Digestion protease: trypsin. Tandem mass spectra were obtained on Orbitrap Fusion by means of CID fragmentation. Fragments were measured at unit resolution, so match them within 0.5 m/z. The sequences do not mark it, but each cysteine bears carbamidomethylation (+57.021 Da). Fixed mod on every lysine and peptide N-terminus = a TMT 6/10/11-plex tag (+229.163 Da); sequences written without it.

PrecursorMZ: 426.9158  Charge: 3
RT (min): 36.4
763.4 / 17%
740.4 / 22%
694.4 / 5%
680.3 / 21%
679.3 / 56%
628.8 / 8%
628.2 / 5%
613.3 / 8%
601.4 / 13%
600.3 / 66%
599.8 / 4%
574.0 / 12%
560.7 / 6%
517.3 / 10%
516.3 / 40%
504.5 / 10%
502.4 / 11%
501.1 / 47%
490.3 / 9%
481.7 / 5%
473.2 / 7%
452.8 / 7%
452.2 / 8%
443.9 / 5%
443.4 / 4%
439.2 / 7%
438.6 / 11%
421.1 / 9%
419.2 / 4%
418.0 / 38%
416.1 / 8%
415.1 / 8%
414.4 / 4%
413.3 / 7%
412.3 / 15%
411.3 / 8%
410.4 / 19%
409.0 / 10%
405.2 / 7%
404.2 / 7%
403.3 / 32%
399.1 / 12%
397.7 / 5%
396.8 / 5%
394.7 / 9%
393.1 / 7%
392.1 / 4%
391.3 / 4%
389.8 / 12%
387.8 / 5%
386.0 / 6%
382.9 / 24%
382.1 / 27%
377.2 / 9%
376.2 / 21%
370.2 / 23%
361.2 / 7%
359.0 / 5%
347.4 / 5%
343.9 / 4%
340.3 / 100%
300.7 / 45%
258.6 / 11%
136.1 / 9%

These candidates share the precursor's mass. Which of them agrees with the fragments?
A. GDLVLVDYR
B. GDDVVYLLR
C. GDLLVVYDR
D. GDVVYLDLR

The answer is D, GDVVYLDLR. How many b and y ions does each candidate match? 3 for A, 3 for B, 4 for C and 10 for D.

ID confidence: very high
Fragment annotation:
| m/z | ion |
|---|---|
| 136.1 | immonium Y |
| 258.6 | y4++ |
| 300.7 | b4++ |
| 340.3 | y5++ |
| 382.1 | b5++ |
| 389.8 | y6++ |
| 403.3 | y3+ |
| 404.2 | y3+ 13C |
| 421.1 | parent-H2O+++ |
| 473.2 | a3+ |
| 501.1 | b3+ |
| 516.3 | y4+ |
| 517.3 | y4+ 13C |
| 600.3 | b4+ |
| 601.4 | b4+ 13C |
| 679.3 | y5+ |
| 680.3 | y5+ 13C |
| 763.4 | b5+ |